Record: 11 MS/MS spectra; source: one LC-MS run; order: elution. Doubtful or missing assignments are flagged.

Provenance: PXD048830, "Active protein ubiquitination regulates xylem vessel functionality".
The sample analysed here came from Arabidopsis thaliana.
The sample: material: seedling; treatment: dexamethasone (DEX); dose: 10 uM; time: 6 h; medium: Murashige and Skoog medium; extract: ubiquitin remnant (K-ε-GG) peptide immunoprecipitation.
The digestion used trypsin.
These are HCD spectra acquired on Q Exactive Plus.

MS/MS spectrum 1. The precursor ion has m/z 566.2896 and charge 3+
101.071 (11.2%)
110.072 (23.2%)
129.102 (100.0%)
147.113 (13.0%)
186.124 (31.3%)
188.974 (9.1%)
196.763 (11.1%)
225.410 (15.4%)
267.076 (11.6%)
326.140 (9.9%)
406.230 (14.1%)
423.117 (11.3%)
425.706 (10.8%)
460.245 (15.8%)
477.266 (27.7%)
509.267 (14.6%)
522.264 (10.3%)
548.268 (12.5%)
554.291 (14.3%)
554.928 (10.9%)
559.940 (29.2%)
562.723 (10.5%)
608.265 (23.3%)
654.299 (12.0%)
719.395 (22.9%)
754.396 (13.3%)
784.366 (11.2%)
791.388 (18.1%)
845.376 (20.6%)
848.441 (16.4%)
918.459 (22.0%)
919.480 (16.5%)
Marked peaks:
Imm-Q	101.071
y1-H2O	129.102
y1	147.113
y4	406.230
y8^2+	460.245
y5	477.266
y6	719.395
y15^2+	784.366
y7	848.441
y8	919.480
Best candidate: KSTASSSQAEK(+114.04)ASATK picked at isotope +1 (fairly confident, 90%)
Mods: a diglycine remnant of ubiquitin on K11
Protein's organism: Arabidopsis thaliana
Precursor neutral mass: 1695.847 Da (M+1 peak)
Stretches of unproven order: S2-Q8, S13-T15

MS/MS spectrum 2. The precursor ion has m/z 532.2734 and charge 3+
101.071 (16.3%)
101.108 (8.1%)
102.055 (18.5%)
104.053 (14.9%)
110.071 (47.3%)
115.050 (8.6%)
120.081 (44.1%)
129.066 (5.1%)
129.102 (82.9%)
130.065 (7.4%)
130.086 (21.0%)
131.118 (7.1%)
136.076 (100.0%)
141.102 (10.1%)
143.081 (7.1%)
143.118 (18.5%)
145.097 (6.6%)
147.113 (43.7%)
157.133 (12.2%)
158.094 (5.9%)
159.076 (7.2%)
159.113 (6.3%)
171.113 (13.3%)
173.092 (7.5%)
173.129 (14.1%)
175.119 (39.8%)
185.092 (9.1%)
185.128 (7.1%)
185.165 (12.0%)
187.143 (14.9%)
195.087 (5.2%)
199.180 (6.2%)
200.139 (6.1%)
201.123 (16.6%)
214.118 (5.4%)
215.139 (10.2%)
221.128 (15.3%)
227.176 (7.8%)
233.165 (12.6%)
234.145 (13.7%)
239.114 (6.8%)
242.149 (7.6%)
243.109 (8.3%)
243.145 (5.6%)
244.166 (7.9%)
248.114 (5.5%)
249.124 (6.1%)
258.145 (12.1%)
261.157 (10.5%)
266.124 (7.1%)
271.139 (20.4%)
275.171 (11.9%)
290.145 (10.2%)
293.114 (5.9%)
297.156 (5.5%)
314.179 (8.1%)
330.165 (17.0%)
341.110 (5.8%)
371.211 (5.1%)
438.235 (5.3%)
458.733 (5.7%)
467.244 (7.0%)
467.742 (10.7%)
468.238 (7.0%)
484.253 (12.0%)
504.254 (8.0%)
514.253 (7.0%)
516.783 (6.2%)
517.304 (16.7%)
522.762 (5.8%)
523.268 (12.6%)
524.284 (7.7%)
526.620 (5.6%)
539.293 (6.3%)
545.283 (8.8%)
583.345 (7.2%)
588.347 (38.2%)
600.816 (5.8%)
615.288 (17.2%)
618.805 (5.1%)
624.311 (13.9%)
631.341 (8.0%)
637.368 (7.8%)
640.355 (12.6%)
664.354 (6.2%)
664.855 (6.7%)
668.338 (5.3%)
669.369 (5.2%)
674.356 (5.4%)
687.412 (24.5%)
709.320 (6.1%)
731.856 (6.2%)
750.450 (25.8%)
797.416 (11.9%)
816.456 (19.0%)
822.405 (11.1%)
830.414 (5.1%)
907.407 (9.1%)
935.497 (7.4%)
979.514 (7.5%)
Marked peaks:
Imm-Q	101.071
Imm-K	101.108
Imm-E	102.055
Imm-M	104.053
y1-H2O	129.102
y1-NH3	130.086
Imm-Y	136.076
y1	147.113
b2	242.149
y2-NH3	258.145
y2	275.171
b4	484.253
y3	517.304
y4	588.347
b5	615.288
y5	687.412
y11-H2O^2+	731.856
y6	816.456
b7	907.407
y7	979.514
Best candidate: IQQNMYEVAK(+114.04)QK picked at isotope +1 (confident, 99%)
Mods: a diglycine remnant of ubiquitin on K10
Precursor neutral mass: 1593.798 Da (M+1 peak)
Stretches of unproven order: I1-Q2, Q3-N4

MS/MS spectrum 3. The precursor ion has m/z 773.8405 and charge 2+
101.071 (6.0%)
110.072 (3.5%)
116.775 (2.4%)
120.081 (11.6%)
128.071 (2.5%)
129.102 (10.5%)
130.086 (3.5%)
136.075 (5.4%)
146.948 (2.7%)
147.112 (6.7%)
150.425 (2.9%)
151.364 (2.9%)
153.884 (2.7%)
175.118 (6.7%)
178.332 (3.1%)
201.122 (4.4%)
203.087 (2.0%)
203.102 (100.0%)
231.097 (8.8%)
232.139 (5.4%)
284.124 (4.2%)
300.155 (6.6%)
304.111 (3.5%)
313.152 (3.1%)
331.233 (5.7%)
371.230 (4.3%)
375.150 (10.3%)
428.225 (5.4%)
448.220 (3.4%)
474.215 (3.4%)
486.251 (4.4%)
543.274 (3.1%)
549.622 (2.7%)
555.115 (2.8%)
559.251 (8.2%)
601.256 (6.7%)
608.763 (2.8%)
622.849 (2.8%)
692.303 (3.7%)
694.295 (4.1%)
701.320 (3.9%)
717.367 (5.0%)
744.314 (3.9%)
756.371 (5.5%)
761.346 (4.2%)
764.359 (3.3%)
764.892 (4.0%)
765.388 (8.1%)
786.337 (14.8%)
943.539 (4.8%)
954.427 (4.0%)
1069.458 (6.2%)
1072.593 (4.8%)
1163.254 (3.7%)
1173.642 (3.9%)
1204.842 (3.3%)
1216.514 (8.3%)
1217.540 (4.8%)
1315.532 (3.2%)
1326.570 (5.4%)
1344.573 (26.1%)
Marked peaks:
Imm-Q	101.071
Imm-F	120.081
y2	203.102
PAD internal	284.124
y3-H2O	313.152
K(+114.04)GGA internal	428.225
PADFQ internal	559.251
b5	601.256
b12^2+	608.763
y7-NH3	744.314
y7	761.346
b8	786.337
b10	954.427
b11	1069.458
b12	1216.514
b13-H2O	1326.570
b13	1344.573
Best candidate: GGDEK(+114.04)GGAPADFQPS (leaning, 75%)
Precursor neutral mass: 1545.666 Da

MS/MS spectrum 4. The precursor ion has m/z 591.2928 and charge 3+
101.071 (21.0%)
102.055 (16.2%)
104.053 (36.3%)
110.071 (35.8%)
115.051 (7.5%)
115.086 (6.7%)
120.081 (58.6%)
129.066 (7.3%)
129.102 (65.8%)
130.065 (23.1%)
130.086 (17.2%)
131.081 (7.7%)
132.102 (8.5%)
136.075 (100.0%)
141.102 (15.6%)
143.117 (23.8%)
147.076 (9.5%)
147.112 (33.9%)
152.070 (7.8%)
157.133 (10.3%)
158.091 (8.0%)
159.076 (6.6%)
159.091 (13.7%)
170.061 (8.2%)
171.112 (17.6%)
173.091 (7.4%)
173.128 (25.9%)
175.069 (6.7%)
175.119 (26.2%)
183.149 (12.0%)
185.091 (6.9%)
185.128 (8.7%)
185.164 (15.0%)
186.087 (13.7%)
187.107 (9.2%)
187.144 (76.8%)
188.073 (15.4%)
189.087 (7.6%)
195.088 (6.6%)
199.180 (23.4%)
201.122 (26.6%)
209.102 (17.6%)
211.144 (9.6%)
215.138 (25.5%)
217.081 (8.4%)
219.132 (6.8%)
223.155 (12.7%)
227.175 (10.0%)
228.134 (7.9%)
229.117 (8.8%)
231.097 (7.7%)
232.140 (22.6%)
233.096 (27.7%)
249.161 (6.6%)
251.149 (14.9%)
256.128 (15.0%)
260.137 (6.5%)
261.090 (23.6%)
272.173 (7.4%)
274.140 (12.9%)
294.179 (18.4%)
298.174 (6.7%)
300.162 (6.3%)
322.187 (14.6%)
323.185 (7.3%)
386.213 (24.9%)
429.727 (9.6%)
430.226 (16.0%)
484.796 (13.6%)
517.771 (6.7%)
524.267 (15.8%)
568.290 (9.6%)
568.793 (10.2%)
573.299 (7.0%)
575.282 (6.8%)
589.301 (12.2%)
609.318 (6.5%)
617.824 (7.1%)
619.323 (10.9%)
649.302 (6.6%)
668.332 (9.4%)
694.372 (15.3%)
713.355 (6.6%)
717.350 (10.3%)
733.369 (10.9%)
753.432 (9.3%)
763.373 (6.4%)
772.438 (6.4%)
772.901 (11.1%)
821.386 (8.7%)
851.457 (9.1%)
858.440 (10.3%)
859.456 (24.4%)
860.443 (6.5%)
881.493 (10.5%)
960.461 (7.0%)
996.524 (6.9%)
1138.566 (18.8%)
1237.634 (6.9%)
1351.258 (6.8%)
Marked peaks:
Imm-E	102.055
Imm-M	104.053
Imm-F	120.081
y1-H2O	129.102
y1-NH3	130.086
y1	147.112
a2	233.096
b2	261.090
y2	294.179
y4	524.267
y10^2+	619.323
y6	694.372
y9	1138.566
y10	1237.634
Best candidate: MESSVVSDK(+114.04)GLTEFK picked at isotope +1 (fairly confident, 90%)
Mods: a diglycine remnant of ubiquitin on K9
Precursor neutral mass: 1770.857 Da (M+1 peak)
Stretches of unproven order: M1-E2, S3-V5, S7-K9, G10-L11, T12-E13

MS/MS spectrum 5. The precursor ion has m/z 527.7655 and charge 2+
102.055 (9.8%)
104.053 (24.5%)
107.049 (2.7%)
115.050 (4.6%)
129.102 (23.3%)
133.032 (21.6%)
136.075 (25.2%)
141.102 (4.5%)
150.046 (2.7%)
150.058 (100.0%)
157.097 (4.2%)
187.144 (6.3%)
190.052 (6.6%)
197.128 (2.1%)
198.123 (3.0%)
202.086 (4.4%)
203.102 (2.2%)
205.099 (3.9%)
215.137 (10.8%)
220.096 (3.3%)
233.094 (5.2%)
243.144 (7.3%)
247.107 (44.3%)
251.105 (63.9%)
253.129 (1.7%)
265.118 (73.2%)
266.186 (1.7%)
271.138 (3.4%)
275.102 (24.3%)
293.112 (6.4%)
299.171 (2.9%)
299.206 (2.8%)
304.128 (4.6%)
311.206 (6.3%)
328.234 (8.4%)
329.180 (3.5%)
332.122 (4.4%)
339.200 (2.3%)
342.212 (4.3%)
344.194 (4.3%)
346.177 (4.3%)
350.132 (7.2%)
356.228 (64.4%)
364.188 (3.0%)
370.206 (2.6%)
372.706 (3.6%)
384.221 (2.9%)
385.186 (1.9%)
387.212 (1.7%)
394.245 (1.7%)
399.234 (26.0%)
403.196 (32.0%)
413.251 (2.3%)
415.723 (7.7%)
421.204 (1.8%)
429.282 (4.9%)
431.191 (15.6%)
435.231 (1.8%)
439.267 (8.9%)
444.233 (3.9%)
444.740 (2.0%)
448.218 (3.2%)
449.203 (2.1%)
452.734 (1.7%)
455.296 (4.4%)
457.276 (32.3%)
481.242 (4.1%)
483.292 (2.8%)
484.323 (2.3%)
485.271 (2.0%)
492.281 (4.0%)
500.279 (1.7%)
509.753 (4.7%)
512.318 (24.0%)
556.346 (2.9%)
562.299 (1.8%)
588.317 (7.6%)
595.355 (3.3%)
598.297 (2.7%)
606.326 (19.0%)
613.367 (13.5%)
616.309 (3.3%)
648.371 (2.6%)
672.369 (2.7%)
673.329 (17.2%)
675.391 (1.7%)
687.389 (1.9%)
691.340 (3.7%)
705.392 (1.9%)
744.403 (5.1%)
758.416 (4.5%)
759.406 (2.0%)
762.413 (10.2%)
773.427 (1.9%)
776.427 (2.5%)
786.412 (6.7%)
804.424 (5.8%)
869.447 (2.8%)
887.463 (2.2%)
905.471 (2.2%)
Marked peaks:
a1	102.055
Imm-M	104.053
GV-CO internal	129.102
Imm-Y	136.075
y1	150.058
GV internal	157.097
LT-CO internal	187.144
LT-H2O internal	197.128
LT internal	215.137
y2-H2O	233.094
y2	251.105
a2	265.118
b2-H2O	275.102
b2	293.112
K(+114.04)L-CO internal	328.234
b3-H2O	332.122
VK(+114.04) internal	342.212
y5-H2O^2+	344.194
b5^2+	346.177
b3	350.132
K(+114.04)L internal	356.228
y3	364.188
y6-H2O^2+	372.706
GVK(+114.04) internal	399.234
a4	421.204
b4-H2O	431.191
K(+114.04)LT-H2O internal	439.267
b7-H2O^2+	444.233
b4	449.203
VK(+114.04)L internal	455.296
K(+114.04)LT internal	457.276
GVK(+114.04)L internal	512.318
VK(+114.04)LT internal	556.346
YGVK(+114.04) internal	562.299
y4-H2O	588.317
y4	606.326
b5-H2O	673.329
y5-H2O	687.389
b5	691.340
y5	705.392
y6-H2O	744.403
y6	762.413
a6	776.427
b6-H2O	786.412
b6	804.424
b7-H2O	887.463
b7	905.471
Best candidate: EYGVK(+114.04)LTM (confident, 99%)
Mods: a diglycine remnant of ubiquitin on K5
Precursor neutral mass: 1053.516 Da
Stretches of unproven order: E1-Y2

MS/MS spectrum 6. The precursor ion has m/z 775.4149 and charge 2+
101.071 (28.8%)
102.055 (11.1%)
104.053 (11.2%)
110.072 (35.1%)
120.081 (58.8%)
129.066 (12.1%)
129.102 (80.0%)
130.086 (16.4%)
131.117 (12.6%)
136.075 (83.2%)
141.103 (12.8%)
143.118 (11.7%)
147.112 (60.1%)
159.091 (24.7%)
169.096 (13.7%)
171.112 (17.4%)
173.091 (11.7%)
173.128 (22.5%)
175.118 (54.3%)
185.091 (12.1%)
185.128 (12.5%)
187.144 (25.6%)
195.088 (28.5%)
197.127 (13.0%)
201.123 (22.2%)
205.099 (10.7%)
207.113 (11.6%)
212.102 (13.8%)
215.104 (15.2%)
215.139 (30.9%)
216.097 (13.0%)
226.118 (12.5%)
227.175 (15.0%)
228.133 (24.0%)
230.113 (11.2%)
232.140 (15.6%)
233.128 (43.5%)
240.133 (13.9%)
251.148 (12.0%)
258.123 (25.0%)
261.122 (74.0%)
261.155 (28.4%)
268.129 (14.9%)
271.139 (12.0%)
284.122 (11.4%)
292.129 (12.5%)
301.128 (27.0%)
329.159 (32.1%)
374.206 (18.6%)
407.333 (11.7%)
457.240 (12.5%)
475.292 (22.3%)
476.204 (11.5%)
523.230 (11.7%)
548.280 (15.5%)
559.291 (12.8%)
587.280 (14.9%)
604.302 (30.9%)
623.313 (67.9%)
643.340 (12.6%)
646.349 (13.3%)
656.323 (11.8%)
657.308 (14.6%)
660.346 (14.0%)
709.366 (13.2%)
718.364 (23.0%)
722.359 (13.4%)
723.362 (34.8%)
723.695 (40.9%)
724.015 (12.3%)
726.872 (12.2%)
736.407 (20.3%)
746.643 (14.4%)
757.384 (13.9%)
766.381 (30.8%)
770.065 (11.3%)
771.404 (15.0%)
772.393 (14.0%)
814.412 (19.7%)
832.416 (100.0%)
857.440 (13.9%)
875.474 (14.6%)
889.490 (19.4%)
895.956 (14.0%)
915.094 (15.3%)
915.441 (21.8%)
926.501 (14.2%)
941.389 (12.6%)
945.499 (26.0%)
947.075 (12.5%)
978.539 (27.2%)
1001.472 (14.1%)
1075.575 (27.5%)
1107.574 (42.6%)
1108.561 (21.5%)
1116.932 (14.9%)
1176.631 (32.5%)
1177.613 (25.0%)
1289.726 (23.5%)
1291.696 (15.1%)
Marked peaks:
Imm-E	102.055
Imm-Y	136.075
Imm-W	159.091
y1	175.118
b2	258.123
b3	329.159
y5	623.313
y10^2+	646.349
b7	926.501
y7	978.539
y8	1107.574
y10	1291.696
Best candidate: WAAIEK(+114.04)LPTYSR picked at isotope +1 (confident, 98%)
Mods: a diglycine remnant of ubiquitin on K6
Precursor neutral mass: 1548.815 Da (M+1 peak)
Stretches of unproven order: W1-A2, K6-L7, P8-S11

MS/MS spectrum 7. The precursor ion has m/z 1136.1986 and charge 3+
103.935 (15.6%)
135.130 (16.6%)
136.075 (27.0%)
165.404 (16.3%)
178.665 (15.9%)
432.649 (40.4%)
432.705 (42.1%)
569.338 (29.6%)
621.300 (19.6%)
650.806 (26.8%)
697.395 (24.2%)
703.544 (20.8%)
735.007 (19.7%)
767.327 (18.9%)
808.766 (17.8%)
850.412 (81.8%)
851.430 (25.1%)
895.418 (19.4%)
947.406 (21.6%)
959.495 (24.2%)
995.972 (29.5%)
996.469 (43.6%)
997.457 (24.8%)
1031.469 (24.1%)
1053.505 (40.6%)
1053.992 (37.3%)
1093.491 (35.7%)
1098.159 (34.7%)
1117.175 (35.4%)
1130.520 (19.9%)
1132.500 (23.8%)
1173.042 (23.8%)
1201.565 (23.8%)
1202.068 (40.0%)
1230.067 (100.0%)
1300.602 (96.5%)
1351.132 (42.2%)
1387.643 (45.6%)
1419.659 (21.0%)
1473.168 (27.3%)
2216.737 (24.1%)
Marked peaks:
Imm-Y	136.075
y5	569.338
y11^2+	650.806
y6	697.395
b16^2+	895.418
y8	959.495
b19^2+	1053.505
b20-NH3^2+	1093.491
b10-H2O	1201.565
y11	1300.602
y12	1387.643
Best candidate: GAYETEKPTK(+114.04)DAAALETQSPEDFDQPSPLR picked at isotope +1 (doubtful, 35%); else GAYETEK(+114.04)PTKDAAALETQ(+0.98)SPEDFDQPSPLR (doubtful, 10%); else GAYETEK(+114.04)PTKDAAALETQSPEDFDQPSPLR picked at isotope +1 (doubtful, 10%)
Precursor neutral mass: 3405.574 Da (M+1 peak)

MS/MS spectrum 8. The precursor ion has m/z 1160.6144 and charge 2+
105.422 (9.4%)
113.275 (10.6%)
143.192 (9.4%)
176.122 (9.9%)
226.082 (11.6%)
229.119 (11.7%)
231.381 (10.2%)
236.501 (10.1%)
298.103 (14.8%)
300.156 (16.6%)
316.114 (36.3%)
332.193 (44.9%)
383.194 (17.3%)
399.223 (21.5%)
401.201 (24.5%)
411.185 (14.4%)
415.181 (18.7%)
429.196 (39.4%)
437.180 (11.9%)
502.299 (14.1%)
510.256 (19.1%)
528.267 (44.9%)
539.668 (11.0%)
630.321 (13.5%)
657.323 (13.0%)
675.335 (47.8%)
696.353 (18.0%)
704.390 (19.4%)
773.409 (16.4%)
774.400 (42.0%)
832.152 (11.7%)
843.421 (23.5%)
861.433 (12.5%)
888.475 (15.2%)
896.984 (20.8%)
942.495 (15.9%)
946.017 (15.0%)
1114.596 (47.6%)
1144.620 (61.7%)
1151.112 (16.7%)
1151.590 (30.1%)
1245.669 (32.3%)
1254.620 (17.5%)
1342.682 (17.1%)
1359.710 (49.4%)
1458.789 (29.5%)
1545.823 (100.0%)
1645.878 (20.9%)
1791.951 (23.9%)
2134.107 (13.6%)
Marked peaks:
DI internal	229.119
b3-H2O	298.103
ADI internal	300.156
b3	316.114
y4	332.193
ADIV internal	399.223
a4	401.201
b4-H2O	411.185
b4	429.196
y6	502.299
b5-H2O	510.256
b5	528.267
b6-H2O	657.323
b6	675.335
y8	704.390
y15^2+	773.409
b7	774.400
b8-H2O	843.421
b8	861.433
b9-H2O	942.495
y18^2+	946.017
y11	1144.620
p-H2O^2+	1151.112
p-NH3^2+	1151.590
y12	1245.669
b12-H2O	1254.620
y13-NH3	1342.682
y13	1359.710
y14	1458.789
y15	1545.823
y17	1791.951
Best candidate: EADIVFVSVNTPTK(+114.04)TTGLGAGK picked at isotope +1 (confident, 99%)
Mods: a diglycine remnant of ubiquitin on K14
Protein's organism: Arabidopsis thaliana
Precursor neutral mass: 2319.214 Da (M+1 peak)
Stretches of unproven order: E1-D3, P12-K14, G17-L18, G19-K22

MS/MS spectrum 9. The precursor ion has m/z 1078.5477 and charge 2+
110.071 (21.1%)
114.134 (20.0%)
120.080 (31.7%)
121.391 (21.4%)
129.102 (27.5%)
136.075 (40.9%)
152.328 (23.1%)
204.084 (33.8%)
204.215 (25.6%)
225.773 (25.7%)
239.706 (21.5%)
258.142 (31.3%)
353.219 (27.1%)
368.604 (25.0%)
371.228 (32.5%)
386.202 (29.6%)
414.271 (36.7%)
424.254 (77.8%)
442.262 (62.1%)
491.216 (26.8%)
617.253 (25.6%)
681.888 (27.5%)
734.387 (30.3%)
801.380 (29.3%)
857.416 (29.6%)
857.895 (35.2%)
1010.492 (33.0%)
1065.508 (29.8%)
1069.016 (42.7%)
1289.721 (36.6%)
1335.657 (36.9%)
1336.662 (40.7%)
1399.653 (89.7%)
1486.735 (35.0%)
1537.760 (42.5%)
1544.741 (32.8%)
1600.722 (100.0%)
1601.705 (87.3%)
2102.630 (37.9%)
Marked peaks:
Imm-F	120.080
Imm-Y	136.075
b3	258.142
b4-H2O	353.219
b4	371.228
b5-H2O	424.254
b5	442.262
y5	734.387
y14^2+	857.416
y7	1010.492
p-H2O^2+	1069.016
y10-CH4SO	1335.657
y10-CH4SO isotope	1336.662
y10	1399.653
y13	1600.722
Best candidate: GISLALGGSPYEFEGK(+114.04)M(+15.99)LR picked at isotope +1 (fairly confident, 90%)
Mods: a diglycine remnant of ubiquitin on K16 and oxidation on M17
Precursor neutral mass: 2155.081 Da (M+1 peak)
Stretches of unproven order: G1-S3, G7-S9, P10-E12, F13-E14, G15-R19

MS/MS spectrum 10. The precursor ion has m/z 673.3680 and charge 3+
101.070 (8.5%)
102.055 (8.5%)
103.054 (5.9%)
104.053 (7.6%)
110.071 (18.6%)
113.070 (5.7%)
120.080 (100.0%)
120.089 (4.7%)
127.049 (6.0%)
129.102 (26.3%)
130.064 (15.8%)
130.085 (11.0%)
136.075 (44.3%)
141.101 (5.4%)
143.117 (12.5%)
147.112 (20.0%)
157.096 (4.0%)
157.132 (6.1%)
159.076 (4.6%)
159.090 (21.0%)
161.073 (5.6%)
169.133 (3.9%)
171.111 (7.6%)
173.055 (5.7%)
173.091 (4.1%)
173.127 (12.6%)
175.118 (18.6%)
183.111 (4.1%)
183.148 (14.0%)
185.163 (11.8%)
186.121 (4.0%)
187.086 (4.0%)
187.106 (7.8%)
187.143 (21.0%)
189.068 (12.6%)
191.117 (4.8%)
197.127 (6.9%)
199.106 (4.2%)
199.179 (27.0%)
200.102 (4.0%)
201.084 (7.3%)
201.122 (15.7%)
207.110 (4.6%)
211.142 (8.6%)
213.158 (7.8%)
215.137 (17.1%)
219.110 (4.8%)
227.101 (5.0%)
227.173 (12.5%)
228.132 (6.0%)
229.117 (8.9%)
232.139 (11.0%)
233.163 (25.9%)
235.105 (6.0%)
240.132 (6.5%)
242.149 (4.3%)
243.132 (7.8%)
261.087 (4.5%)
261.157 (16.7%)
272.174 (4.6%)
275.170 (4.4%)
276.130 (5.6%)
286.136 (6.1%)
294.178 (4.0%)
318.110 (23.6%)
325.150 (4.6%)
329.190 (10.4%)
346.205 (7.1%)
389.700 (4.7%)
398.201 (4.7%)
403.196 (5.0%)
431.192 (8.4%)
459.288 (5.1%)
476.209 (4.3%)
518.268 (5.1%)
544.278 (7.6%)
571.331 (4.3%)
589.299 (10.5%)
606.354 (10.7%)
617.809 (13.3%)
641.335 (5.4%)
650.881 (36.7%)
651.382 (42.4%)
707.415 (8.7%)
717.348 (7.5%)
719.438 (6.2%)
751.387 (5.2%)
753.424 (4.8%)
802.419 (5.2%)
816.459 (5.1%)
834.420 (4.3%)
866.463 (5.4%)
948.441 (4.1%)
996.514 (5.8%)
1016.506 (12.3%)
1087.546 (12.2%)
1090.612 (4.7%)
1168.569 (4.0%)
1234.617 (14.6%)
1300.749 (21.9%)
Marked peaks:
Imm-Q	101.070
Imm-E	102.055
Imm-M	104.053
Imm-F	120.080
y1-H2O	129.102
y1-NH3	130.085
y1	147.112
b2	173.055
y2	275.170
b3	286.136
GME internal	318.110
b4-H2O	325.150
y3	346.205
LGME internal	431.192
y4	459.288
y5	606.354
y10^2+	650.881
y10^2+ isotope	651.382
y11^2+	707.415
y6	719.438
y8	1090.612
y10	1300.749
Best candidate: GDLGMEIPIEK(+114.04)IFLAQK picked at isotope +2 (confident, 99%)
Mods: a diglycine remnant of ubiquitin on K11
Precursor neutral mass: 2017.082 Da (M+2 peak)
Stretches of unproven order: G1-D2, G4-E6, P8-I9, E10-K11

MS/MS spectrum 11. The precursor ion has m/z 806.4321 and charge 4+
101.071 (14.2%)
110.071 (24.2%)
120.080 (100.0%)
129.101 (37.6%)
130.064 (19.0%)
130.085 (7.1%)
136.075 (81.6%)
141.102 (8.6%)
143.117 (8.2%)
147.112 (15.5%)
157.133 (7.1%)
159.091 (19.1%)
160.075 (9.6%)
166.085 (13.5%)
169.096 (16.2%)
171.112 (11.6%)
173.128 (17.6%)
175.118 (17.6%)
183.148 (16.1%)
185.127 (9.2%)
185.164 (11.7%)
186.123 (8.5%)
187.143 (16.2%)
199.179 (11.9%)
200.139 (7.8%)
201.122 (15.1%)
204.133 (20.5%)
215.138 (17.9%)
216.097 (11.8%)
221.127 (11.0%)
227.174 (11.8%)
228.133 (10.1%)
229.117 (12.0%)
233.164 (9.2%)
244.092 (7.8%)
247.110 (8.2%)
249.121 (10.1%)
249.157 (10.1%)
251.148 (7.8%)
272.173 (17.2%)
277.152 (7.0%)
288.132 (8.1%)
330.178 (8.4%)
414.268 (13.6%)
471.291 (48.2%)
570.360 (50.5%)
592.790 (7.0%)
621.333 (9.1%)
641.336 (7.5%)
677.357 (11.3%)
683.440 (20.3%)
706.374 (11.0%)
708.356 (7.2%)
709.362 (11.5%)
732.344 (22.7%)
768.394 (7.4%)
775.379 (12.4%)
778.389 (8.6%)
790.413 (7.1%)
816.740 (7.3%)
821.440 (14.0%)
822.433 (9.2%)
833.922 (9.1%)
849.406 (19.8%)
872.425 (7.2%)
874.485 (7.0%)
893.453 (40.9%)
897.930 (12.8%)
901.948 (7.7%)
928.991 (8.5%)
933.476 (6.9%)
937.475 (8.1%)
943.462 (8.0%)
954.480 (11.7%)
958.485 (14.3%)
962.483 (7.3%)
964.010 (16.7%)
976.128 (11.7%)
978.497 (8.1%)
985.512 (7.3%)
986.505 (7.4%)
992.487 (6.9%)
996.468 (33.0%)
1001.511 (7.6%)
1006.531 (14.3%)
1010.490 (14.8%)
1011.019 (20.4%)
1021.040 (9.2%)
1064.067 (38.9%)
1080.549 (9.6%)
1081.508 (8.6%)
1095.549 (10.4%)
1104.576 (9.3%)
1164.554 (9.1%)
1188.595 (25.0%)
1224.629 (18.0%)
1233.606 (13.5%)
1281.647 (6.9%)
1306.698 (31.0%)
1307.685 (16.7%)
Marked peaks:
Imm-H	110.071
Imm-F	120.080
y1-H2O	129.101
y1-NH3	130.085
Imm-Y	136.075
IG-CO internal	143.117
y1	147.112
LA-CO internal	157.133
IG internal	171.112
SL-CO internal	173.128
LA internal	185.127
y2-H2O	186.123
SL internal	201.122
y2	204.133
FT-CO internal	221.127
DL internal	229.117
AGD internal	244.092
FT internal	249.121
YL-CO internal	249.157
HL internal	251.148
YL internal	277.152
b2	330.178
y4	414.268
y5	471.291
y6	570.360
b5	677.357
y7	683.440
b13-H2O^2+	732.344
b7	849.406
b16-NH3^2+	893.453
b16^2+	901.948
b17^2+	958.485
y18^2+	964.010
b8	996.468
y20^2+	1064.067
b19^2+	1080.549
b9	1095.549
b10-H2O	1164.554
b21^2+	1188.595
y12	1306.698
Best candidate: SK(+114.04)YLAGDFVSLADLAHLPFTDYLVGPIGK picked at isotope +1 (confident, 99%)
Mods: a diglycine remnant of ubiquitin on K2
Protein's organism: Arabidopsis thaliana
Precursor neutral mass: 3221.699 Da (M+1 peak)
Stretches of unproven order: S1-K2, Y3-A5, G6-D7, S10-L11, A12-H16, P18-F19, T20-D21, P26-I27